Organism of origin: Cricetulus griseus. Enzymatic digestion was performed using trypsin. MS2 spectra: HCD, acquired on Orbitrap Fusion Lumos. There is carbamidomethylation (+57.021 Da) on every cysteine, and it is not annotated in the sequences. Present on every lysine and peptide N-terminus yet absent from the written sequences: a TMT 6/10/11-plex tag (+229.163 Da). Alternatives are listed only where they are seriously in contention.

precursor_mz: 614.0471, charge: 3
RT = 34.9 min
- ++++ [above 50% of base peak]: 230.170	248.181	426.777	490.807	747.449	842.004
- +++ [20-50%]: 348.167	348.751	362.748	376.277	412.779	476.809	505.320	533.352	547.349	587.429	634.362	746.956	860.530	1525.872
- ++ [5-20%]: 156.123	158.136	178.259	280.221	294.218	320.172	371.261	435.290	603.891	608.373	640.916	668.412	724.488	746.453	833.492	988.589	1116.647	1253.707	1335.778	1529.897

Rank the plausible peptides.
KHQQLLEEK, high, 99%

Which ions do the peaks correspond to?
230.170 → whole tag
294.218 → b1++
362.748 → b2++
376.277 → y1+
426.777 → b3++
490.807 → b4++
505.320 → y2+
547.349 → b5++
587.429 → b1+
603.891 → b6++
608.373 → precursor-NH3+++
634.362 → y3+
668.412 → b7++
724.488 → b2+
747.449 → y4+
860.530 → y5+
988.589 → y6+
1116.647 → y7+
1253.707 → y8+

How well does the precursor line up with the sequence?
We calculate m/z 614.0468, so the error is +0.4 ppm.

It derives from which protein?
Myosin-10 (Myh10, A0A8C2MF92), residues 912 to 920.

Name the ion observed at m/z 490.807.
mz=490.807; ion=b4++; description=the first 4 residues (KHQQ), charge 2+